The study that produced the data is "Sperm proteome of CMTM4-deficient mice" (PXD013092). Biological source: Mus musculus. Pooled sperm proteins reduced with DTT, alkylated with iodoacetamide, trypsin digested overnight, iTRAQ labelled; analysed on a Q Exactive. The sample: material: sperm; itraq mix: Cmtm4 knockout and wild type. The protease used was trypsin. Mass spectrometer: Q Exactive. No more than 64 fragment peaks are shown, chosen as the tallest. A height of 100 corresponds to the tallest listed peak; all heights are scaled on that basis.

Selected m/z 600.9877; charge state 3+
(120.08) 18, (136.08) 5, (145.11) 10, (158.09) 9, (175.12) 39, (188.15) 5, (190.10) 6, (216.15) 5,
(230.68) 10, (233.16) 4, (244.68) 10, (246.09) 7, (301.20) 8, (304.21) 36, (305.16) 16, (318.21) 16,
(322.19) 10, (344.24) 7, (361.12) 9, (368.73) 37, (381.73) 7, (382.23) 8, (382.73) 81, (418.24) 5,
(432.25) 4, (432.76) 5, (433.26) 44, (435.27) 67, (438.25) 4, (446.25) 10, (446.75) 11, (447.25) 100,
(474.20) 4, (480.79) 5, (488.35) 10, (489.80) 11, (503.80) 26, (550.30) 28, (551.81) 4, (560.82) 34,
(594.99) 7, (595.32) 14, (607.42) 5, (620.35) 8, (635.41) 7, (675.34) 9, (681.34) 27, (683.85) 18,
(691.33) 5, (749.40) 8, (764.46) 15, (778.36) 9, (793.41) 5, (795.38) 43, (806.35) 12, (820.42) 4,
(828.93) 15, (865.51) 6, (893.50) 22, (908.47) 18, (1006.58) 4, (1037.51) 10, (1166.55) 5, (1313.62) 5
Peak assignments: 175.12 is y1 +R; 322.19 is y2 +F; 435.27 is y3 +L; 550.30 is y4 +D; 681.34 is y5 +M; 795.38 is y6 +N; 908.47 is y7 +L; 1037.51 is y8 +E; 1166.55 is y9 +E; 1313.62 is y10 +F; 793.41 is y11(2+) +K(+144.10); 216.15 is b1 +(+144.10)-A; 488.35 is b2 +K(+144.10); 244.68 is b2(2+); 635.41 is b3 +F; 318.21 is b3(2+); 764.46 is b4 +E; 382.73 is b4(2+); 893.50 is b5 +E; 447.25 is b5(2+); 1006.58 is b6 +L; 503.80 is b6(2+); 560.82 is b7(2+) +N; 683.85 is b9(2+) +MD; 158.09 is y1-17; 305.16 is y2-17; 418.24 is y3-17; 778.36 is y6-17; 438.25 is b5-18(2+); 551.81 is b7-18(2+); 675.34 is b9-17(2+); 188.15 is a1; 607.42 is a3; 865.51 is a5; 594.99 is precursor-18(3+); 595.32 is precursor-17(3+); 246.09 is internal-NM; 361.12 is internal-NMD; 474.20 is internal-LNMD; 120.08 is F immonium; 145.11 is cleaved tag
ID: (+144.10)-AK(+144.10)FEELNMDLFR
Certainty: 0.99
Other candidates: none found
Chemical formula: C76[13C]6H129N19[15N]2O22S
Precursor mass error: -3.9 ppm
Share of listed intensity explained: 73%
Bond coverage: 11 of 11
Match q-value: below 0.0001
Source protein: Endoplasmic reticulum chaperone BiP (Hspa5, P20029)
Taxon: Mus musculus
Neutral mass: 1799.941 Da
Order taken from the database: none